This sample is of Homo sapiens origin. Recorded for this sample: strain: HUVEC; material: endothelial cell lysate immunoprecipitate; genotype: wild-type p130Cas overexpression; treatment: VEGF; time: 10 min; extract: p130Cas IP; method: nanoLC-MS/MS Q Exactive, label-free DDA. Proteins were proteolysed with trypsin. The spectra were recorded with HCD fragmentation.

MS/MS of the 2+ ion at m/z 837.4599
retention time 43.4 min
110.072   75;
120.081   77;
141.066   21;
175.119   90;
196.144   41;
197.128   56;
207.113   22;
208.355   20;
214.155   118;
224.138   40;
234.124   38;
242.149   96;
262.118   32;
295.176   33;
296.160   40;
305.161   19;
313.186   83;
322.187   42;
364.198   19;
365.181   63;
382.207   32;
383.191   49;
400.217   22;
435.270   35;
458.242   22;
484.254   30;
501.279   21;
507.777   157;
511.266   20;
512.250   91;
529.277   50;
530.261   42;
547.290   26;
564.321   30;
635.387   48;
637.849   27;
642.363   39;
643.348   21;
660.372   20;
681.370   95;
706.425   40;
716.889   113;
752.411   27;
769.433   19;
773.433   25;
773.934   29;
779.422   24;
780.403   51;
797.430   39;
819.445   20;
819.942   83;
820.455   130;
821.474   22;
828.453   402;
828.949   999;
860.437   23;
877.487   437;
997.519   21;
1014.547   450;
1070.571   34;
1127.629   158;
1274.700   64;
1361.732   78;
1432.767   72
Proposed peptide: QLASFLHGNASLLFR
Reliability: confident
Alternatives: none found
Molecular formula: C77H120N22O20
Calculated monoisotopic mass: 1672.9049 Da
Mass error: +0.2 ppm
Protein match: Breast cancer anti-estrogen resistance protein 1 (BCAR1, P56945)
Protein positions: 592-606
Residues whose order the peaks leave open: G8-N9, S11-L12
Fragment ions:
110.072   75 "imm(H)";
120.081   77 "imm(F)";
141.066   21 "unknown";
175.119   90 "y1";
196.144   41 "unknown";
197.128   56 "unknown";
207.113   22 "unknown";
208.355   20 "unknown";
214.155   118 "a2";
224.138   40 "b2-H2O";
234.124   38 "unknown";
242.149   96 "b2";
262.118   32 "unknown";
295.176   33 "b3-H2O";
296.160   40 "b3-NH3";
305.161   19 "y2-NH3";
313.186   83 "b3";
322.187   42 "y2";
364.198   19 "unknown";
365.181   63 "unknown";
382.207   32 "b4-H2O";
383.191   49 "b4-NH3";
400.217   22 "b4";
435.270   35 "y3";
458.242   22 "unknown";
484.254   30 "unknown";
501.279   21 "unknown";
507.777   157 "y9²⁺";
511.266   20 "b10-H2O²⁺";
512.250   91 "unknown";
529.277   50 "b5-H2O";
530.261   42 "b5-NH3";
547.290   26 "b5";
564.321   30 "y10²⁺";
635.387   48 "y5";
637.849   27 "y11²⁺";
642.363   39 "b6-H2O";
643.348   21 "b6-NH3";
660.372   20 "b6";
681.370   95 "y12²⁺";
706.425   40 "y6";
716.889   113 "y13²⁺";
752.411   27 "unknown";
769.433   19 "a7";
773.433   25 "y14²⁺";
773.934   29 "y14²⁺ 13C";
779.422   24 "b7-H2O";
780.403   51 "b7-NH3";
797.430   39 "b7";
819.445   20 "unknown";
819.942   83 "unknown";
820.455   130 "unknown";
821.474   22 "unknown";
828.453   402 "prec-H2O²⁺";
828.949   999 "prec-NH3²⁺";
860.437   23 "unknown";
877.487   437 "y8";
997.519   21 "y9-NH3";
1014.547   450 "y9";
1070.571   34 "unknown";
1127.629   158 "y10";
1274.700   64 "y11";
1361.732   78 "y12";
1432.767   72 "y13"